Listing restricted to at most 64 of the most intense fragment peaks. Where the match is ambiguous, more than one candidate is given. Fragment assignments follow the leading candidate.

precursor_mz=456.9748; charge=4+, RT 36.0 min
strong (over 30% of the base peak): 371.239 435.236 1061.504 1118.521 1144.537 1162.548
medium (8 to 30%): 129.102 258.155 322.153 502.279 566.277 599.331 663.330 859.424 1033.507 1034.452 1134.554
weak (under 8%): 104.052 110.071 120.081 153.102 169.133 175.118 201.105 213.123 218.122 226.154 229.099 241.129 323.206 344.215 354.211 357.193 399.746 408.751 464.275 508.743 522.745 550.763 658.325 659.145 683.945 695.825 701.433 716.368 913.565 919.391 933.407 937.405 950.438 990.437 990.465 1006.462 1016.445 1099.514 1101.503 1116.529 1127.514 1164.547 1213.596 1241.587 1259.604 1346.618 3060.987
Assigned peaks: immonium M = 104.052 | y1 = 175.118 | int. PM-CO = 201.105 | y3^2+ = 218.122 | b2 = 226.154 | int. PM = 229.099 | y2-CH4SO = 258.155 | y2 = 322.153 | b3 = 357.193 | y3-CH4SO = 371.239 | y3 = 435.236 | y4-CH4SO = 502.279 | b9-NH3^2+ = 522.745 | y4 = 566.277 | y5-CH4SO = 599.331 | y5 = 663.330 | b12^2+ = 695.825 | b7 = 859.424 | b8 = 990.465 | a9 = 1033.507 | b9 = 1061.504 | a10 = 1134.554 | b10-H2O = 1144.537 | b10 = 1162.548 | b11-H2O = 1241.587 | b11 = 1259.604
Top hit: KPMSQMRMATPMLM[+15.9949]R 99%
Theoretical neutral mass: 1823.8701 Da
Share of listed intensity explained: 73%
Cleavages seen: 10 of 14
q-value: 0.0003
Precursor neutral mass: 1823.870 Da

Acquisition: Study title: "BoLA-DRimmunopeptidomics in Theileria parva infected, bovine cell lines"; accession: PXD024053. Sample species: Bos taurus. Protease digestion: not performed.